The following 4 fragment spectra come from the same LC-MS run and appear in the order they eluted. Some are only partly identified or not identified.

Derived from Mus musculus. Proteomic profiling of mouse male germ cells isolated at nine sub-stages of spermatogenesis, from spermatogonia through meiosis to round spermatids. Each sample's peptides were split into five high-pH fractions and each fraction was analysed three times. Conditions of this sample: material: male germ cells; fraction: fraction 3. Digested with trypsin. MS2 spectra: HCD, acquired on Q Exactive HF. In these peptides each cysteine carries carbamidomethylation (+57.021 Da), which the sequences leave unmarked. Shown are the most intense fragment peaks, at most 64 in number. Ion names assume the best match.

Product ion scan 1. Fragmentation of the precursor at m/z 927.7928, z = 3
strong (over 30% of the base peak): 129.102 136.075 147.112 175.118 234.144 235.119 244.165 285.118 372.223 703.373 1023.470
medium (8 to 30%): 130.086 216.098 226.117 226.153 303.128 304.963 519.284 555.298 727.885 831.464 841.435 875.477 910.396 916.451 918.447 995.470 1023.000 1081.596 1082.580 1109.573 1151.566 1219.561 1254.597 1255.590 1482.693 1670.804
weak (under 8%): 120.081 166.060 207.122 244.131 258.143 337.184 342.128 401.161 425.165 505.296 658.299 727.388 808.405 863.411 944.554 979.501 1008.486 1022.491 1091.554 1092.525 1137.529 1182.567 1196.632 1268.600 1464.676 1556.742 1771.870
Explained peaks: 129.102 [y1-H2O] | 234.144 [y2] | 147.112 [y1] | 285.118 [b3-H2O] | 216.098 [b2] | 555.298 [y11++] | 130.086 [y1-NH3] | 303.128 [b3] | 875.477 [y9] | 505.296 [y5] | 1556.742 [y16] | 258.143 [LSG internal] | 337.184 [y7-H2O++] | 1092.525 [b11-NH3] | 1091.554 [b11-H2O]
Candidates:
1. SQSLPHSATVTLSGTSDPHALADSALSK picked at isotope +3 - 90%
Mods: none; Formula: C117H192N34O44; Taxon: Mus musculus

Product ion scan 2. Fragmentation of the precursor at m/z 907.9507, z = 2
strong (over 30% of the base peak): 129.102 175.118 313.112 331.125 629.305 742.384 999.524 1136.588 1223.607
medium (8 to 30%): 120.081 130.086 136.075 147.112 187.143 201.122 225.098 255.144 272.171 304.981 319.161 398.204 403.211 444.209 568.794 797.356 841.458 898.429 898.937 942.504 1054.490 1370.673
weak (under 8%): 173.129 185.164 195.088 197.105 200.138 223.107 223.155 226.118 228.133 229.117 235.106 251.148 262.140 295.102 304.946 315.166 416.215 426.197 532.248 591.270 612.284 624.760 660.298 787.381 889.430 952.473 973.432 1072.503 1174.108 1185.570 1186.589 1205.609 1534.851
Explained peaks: 629.305 [y5] | 999.524 [y9] | 1223.607 [y11] | 1136.588 [y10] | 331.125 [b3] | 313.112 [b3-H2O] | 175.118 [y1] | 742.384 [y6] | 403.211 [y3] | 120.081 [imm(F)] | 942.504 [y8] | 1370.673 [y12] | 272.171 [y2] | 898.937 [p-NH3++] | 444.209 [b4] | 201.122 [TV internal] | 841.458 [y7] | 1054.490 [b10-H2O] | 898.429 [p-H2O++] | 255.144 [y2-NH3] | 225.098 [SH internal] | 568.794 [y10++] | 797.356 [b7-H2O] | 200.138 [NL-CO internal] | 660.298 [b6-H2O] | 416.215 [a4] | 426.197 [b4-H2O] | 1185.570 [b11] | 173.129 [TV-CO internal] | 315.166 [SNL internal] | 195.088 [HG internal] | 1205.609 [y11-H2O] | 1072.503 [b10] | 973.432 [b9] | 228.133 [NL internal] | 235.106 [FS internal] | 591.270 [b5] | 612.284 [y5-NH3] | 532.248 [y4]
Candidates:
1. ESNLFSHGTVLPEMPR picked at isotope +1 - 90%
Mods: none; Formula: C79H124N22O25S; Taxon: Mus musculus

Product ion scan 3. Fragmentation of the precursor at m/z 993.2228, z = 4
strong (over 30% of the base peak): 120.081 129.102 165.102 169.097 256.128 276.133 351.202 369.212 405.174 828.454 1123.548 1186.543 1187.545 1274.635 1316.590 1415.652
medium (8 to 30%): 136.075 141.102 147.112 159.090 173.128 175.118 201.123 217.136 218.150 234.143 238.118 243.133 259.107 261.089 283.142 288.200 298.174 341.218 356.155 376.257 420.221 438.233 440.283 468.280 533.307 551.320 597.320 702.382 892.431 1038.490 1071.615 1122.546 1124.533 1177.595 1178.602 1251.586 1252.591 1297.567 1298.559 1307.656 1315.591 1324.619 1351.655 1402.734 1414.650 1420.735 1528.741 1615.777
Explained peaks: 120.081 [imm(F)] | 828.454 [y7] | 1274.635 [y11] | 276.133 [b2] | 405.174 [b3] | 1178.602 [y10 isotope] | 259.107 [b2-NH3] | 1402.734 [y12] | 1177.595 [y10] | 175.118 [y1] | 288.200 [y2]
Candidates:
1. FQEMIETTLDM[Oxidation]DQVENHEFLVKPSFDPNLSELR picked at isotope +2 - 55%
2. FQEM[Oxidation]IETTLDMDQVENHEFLVKPSFDPNLSELR picked at isotope +2 - 30%
Localization is not certain.
Taxon: Mus musculus

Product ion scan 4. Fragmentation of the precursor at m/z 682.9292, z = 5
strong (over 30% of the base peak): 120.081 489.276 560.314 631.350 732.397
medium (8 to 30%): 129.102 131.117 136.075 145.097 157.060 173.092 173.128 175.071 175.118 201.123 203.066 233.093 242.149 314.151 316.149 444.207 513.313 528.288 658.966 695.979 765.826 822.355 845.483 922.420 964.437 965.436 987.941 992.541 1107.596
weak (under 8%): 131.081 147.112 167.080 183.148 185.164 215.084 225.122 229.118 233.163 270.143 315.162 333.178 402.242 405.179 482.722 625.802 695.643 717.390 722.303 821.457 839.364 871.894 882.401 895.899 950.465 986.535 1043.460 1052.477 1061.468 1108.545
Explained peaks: 732.397 [y7] | 560.314 [y5] | 631.350 [y6] | 120.081 [imm(F)] | 489.276 [y4] | 203.066 [b2] | 242.149 [LQ internal] | 201.123 [TV internal] | 175.071 [a2] | 173.128 [TV-CO internal] | 175.118 [y1] | 316.149 [b3] | 845.483 [y8] | 145.097 [TA-CO internal] | 992.541 [y9] | 444.207 [b4] | 173.092 [TA internal] | 233.093 [MT internal] | 215.084 [MT-H2O internal] | 402.242 [y3] | 229.118 [DL internal]
Candidates:
1. SDLQMTVLSFEKDDDRN[Deamidated]GHIDFITAASNLR picked at isotope +1 - 90%
Mods: deamidation on N17; Formula: C145H229N41O52S; Taxon: Mus musculus